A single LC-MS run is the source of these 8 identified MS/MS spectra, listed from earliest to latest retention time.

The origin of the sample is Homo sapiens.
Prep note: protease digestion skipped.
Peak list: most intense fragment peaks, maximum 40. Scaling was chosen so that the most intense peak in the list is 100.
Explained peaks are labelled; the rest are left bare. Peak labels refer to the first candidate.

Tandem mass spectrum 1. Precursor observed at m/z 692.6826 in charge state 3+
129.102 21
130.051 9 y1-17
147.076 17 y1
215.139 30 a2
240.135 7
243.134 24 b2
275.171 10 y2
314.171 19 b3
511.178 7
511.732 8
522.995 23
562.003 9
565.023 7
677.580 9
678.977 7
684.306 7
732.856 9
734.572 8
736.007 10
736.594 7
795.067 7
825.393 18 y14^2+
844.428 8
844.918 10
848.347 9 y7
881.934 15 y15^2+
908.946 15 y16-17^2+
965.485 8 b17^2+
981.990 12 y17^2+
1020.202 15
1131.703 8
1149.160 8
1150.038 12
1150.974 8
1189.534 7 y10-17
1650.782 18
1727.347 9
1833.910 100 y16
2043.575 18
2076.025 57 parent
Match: LEALSVKEETKEDAEEKQ
Probability: 0.90
Mods: none
Mass error: -0.5 ppm
Cleavages seen: 7 of 17

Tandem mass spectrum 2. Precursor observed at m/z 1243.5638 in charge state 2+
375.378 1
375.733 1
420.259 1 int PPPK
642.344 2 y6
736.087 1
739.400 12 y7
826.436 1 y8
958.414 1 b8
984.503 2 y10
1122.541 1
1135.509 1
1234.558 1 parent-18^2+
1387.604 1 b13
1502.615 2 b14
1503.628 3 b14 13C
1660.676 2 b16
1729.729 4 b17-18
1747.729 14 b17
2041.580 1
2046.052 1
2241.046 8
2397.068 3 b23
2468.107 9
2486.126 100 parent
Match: [Acetyl]-SDEREVAEAATGEDASSPPPKTEA
Probability: 0.90
Mods: acetylation on the N-terminus
Mass error: +1.5 ppm
Cleavages seen: 7 of 23

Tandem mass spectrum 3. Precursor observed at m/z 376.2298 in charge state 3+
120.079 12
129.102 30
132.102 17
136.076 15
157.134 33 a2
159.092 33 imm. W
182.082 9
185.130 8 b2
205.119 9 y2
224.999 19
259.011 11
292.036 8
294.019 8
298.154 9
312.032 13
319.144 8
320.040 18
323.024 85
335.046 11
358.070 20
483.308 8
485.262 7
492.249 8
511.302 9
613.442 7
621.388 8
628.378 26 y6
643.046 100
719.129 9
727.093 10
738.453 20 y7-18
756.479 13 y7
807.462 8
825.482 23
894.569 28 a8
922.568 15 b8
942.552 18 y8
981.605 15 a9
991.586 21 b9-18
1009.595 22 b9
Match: ALWKGRPLSV
Probability: 0.99
Mods: none
Mass error: +1.5 ppm
Cleavages seen: 5 of 9

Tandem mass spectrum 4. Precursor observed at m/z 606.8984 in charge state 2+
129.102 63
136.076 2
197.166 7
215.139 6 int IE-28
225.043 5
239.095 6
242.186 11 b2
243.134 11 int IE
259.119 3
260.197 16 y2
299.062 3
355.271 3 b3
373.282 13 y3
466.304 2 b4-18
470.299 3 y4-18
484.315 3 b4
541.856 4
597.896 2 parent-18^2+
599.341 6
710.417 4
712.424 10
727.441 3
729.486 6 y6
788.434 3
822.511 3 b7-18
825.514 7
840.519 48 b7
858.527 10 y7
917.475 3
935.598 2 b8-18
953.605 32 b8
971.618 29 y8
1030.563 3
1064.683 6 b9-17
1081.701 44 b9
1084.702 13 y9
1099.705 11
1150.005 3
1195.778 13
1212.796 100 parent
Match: KLIEKLDIKL
Probability: 0.99
Mods: none
Mass error: -2.5 ppm
Cleavages seen: 7 of 9

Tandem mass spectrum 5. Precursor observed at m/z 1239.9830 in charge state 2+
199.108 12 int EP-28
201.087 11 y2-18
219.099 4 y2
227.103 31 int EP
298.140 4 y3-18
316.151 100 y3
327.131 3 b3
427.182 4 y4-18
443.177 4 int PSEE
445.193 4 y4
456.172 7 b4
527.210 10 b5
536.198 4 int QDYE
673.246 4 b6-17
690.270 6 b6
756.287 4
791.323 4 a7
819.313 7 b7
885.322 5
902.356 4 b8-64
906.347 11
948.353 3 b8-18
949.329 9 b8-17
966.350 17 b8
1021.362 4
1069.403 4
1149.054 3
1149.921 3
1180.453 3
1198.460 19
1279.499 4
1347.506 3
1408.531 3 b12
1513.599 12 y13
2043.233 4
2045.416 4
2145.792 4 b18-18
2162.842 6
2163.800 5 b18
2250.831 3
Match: PDNEAYEM[Oxidation]PSEEGYQDYEPEA
Probability: 0.99
Mods: oxidation on M8
Mass error: +7.5 ppm
Cleavages seen: 10 of 20

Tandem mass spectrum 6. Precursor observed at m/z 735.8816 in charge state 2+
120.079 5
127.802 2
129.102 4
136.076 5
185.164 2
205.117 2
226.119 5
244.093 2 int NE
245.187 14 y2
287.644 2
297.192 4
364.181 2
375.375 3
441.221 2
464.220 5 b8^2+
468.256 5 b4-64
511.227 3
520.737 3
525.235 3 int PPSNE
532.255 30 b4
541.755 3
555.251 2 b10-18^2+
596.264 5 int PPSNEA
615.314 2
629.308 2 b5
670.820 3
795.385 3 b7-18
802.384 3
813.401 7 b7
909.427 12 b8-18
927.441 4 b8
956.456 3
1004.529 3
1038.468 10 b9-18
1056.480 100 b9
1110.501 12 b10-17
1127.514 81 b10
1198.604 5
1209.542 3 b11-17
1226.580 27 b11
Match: RLM[Oxidation]DPPSNEAVLL
Probability: 0.99
Mods: oxidation on M3
Mass error: -4.2 ppm
Cleavages seen: 7 of 12

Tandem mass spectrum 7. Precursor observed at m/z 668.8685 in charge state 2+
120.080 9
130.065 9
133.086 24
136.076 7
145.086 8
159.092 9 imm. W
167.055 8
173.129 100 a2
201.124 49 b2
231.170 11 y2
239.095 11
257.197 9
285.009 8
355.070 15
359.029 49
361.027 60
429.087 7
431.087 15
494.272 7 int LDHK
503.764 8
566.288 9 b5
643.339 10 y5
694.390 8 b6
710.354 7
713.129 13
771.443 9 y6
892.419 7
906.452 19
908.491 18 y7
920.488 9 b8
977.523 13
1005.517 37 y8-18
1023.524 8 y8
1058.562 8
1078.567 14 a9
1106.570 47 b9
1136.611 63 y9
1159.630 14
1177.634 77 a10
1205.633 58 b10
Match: TVLDHKPEWVL
Probability: 0.99
Mods: none
Mass error: +2.8 ppm
Cleavages seen: 8 of 10

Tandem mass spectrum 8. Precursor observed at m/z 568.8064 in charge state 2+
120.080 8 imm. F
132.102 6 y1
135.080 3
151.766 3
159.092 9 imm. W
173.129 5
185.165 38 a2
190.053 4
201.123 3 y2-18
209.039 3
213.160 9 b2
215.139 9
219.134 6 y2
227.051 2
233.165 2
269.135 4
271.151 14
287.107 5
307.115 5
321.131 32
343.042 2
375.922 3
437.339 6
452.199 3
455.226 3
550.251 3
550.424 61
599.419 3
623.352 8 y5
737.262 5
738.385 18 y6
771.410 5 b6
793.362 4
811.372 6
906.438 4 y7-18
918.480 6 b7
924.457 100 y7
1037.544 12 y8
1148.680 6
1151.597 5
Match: VLWDRTFSL
Probability: 0.99
Mods: none
Mass error: -3.8 ppm
Cleavages seen: 7 of 8